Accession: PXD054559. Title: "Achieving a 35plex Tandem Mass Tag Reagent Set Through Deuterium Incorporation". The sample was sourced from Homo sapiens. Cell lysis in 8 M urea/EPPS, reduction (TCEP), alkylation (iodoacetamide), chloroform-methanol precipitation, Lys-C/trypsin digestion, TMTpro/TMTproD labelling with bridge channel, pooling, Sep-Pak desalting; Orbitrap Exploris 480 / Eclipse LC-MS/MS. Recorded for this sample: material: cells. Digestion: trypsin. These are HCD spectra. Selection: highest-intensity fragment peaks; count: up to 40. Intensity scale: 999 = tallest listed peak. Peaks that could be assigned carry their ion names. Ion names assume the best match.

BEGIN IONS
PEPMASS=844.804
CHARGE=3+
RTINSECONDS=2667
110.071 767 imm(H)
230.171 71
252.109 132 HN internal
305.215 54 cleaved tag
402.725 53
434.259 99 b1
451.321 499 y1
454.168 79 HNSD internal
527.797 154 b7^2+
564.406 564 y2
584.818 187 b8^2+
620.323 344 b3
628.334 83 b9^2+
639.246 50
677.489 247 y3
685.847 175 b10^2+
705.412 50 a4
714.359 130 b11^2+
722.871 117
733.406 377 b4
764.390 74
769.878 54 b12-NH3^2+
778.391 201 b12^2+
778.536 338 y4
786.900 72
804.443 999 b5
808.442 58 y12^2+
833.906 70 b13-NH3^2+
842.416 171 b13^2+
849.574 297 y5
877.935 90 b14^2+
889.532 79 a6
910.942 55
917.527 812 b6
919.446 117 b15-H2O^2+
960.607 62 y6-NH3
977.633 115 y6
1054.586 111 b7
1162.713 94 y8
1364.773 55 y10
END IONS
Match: (tmtpro)-EGEIAIHNSDGQQATILK(tmtpro)
Reliability: 99%
Close rivals: nothing close
Chemical formula: C97[13C]14H184N26[15N]4O36; Calculated mass: 2531.3841 Da; Explained intensity: 94%; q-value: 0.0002; Species: Homo sapiens; Neutral mass: 2531.390 Da; Order taken from the database: G2-E3